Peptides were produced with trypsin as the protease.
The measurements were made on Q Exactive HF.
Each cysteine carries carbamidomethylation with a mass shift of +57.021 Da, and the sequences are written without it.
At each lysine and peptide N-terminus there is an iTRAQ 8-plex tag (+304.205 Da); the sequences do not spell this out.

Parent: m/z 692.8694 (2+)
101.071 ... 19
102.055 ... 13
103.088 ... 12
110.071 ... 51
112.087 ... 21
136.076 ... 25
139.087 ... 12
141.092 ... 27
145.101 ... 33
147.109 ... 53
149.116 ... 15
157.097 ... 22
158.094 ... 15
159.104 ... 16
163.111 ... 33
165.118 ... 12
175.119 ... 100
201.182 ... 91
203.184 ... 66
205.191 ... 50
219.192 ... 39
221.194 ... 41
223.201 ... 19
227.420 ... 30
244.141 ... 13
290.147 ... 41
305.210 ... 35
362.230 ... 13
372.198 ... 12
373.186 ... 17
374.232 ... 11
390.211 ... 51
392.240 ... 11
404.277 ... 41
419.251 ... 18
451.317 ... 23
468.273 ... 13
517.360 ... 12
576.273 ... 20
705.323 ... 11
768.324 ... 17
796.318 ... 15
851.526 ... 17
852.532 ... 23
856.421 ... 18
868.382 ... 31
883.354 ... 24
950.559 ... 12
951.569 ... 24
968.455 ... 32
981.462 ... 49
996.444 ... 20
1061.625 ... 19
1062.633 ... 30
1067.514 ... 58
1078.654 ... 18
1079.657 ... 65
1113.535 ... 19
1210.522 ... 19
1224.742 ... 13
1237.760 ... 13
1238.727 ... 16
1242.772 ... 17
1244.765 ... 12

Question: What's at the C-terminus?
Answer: The residue is arginine (R).

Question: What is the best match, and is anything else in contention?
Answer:
1) VIYEADQSR (prob. 99%)

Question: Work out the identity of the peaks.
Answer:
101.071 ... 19 [immonium Q]
102.055 ... 13 [immonium E]
103.088 ... 12 [n/a]
110.071 ... 51 [n/a]
112.087 ... 21 [immonium R-NH3]
136.076 ... 25 [immonium Y]
139.087 ... 12 [n/a]
141.092 ... 27 [n/a]
145.101 ... 33 [n/a]
147.109 ... 53 [n/a]
149.116 ... 15 [n/a]
157.097 ... 22 [n/a]
158.094 ... 15 [y(1)-NH3]
159.104 ... 16 [n/a]
163.111 ... 33 [n/a]
165.118 ... 12 [n/a]
175.119 ... 100 [y(1)]
201.182 ... 91 [n/a]
203.184 ... 66 [n/a]
205.191 ... 50 [n/a]
219.192 ... 39 [n/a]
221.194 ... 41 [n/a]
223.201 ... 19 [n/a]
227.420 ... 30 [n/a]
244.141 ... 13 [y(2)-H2O]
290.147 ... 41 [n/a]
305.210 ... 35 [n/a]
362.230 ... 13 [n/a]
372.198 ... 12 [y(3)-H2O]
373.186 ... 17 [y(3)-NH3]
374.232 ... 11 [n/a]
390.211 ... 51 [y(3)]
392.240 ... 11 [n/a]
404.277 ... 41 [b(1)]
419.251 ... 18 [n/a]
451.317 ... 23 [n/a]
468.273 ... 13 [n/a]
517.360 ... 12 [b(2)]
576.273 ... 20 [y(5)]
705.323 ... 11 [y(6)]
768.324 ... 17 [n/a]
796.318 ... 15 [n/a]
851.526 ... 17 [n/a]
852.532 ... 23 [n/a]
856.421 ... 18 [n/a]
868.382 ... 31 [y(7)]
883.354 ... 24 [n/a]
950.559 ... 12 [n/a]
951.569 ... 24 [n/a]
968.455 ... 32 [n/a]
981.462 ... 49 [y(8)]
996.444 ... 20 [n/a]
1061.625 ... 19 [n/a]
1062.633 ... 30 [n/a]
1067.514 ... 58 [n/a]
1078.654 ... 18 [n/a]
1079.657 ... 65 [n/a]
1113.535 ... 19 [n/a]
1210.522 ... 19 [n/a]
1224.742 ... 13 [n/a]
1237.760 ... 13 [n/a]
1238.727 ... 16 [n/a]
1242.772 ... 17 [n/a]
1244.765 ... 12 [n/a]

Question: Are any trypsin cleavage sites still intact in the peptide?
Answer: Missed cleavages: none.

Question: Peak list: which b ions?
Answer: b1 and b2.

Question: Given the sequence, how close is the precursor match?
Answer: The calculated m/z is 692.8723, so the error is -4.2 ppm.